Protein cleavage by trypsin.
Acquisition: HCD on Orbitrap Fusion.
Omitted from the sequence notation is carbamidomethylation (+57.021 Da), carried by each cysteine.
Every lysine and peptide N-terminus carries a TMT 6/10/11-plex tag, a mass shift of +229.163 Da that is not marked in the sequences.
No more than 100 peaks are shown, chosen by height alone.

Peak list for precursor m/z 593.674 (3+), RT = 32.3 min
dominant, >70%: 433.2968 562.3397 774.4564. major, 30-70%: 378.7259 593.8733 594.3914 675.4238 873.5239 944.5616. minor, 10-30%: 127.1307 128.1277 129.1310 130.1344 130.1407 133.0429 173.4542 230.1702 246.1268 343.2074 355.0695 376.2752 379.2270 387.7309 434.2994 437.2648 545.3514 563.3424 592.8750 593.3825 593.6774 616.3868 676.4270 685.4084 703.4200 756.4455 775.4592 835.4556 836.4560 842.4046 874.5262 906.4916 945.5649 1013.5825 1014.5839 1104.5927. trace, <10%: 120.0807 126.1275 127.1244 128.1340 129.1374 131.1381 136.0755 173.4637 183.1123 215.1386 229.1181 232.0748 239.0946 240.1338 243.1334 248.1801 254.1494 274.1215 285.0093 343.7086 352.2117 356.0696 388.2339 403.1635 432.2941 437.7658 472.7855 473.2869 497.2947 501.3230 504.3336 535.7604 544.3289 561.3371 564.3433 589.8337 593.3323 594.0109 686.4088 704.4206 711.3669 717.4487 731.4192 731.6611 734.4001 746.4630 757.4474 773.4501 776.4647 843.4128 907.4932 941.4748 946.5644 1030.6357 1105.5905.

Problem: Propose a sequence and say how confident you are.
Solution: TTLASAVACLEGK (secure)

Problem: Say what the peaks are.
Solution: y1 (376.28) | y2 (433.30) | y3 (562.34) | y4 (675.42) | y5 (835.46) | y6 (906.49) | b3 (545.35) | b4 (616.39) | b5 (703.42) | b6 (774.46) | b7 (873.52) | b8 (944.56) | b9 (1104.59) | y3-H2O (544.33) | b5-H2O (685.41) | b6-H2O (756.45) | a6 (746.46) | p(3+) (593.68) | int. TL (215.14) | int. AC (232.07) | int. LE (243.13) | int. CL-CO (246.13) | int. CL (274.12) | int. CLE (403.16) | immonium C(cam) (133.04) | cleaved tag (230.17) | reporter ion (126.13) | reporter ion (127.12) | reporter ion (127.13) | reporter ion (128.13) | reporter ion (128.13) | reporter ion (129.13) | reporter ion (129.14) | reporter ion (130.13) | reporter ion (130.14) | reporter ion (131.14) | y2 iso1 (434.30) | y3 iso1 (563.34) | y3 iso2 (564.34) | p(3+) iso1 (594.01) | y4 iso1 (676.43) | b5-H2O iso1 (686.41) | b5 iso1 (704.42) | b6-H2O iso1 (757.45) | b6 iso1 (775.46) | b6 iso2 (776.46) | y5 iso1 (836.46) | b7 iso1 (874.53) | y6 iso1 (907.49) | b8 iso1 (945.56) | b8 iso2 (946.56) | b9 iso1 (1105.59)

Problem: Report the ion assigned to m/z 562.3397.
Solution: The peak at m/z 562.3397 comes from y3, that is, the last 3 residues (EGK), charge 1+.

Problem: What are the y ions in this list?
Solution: y1, y2, y3, y4, y5 and y6.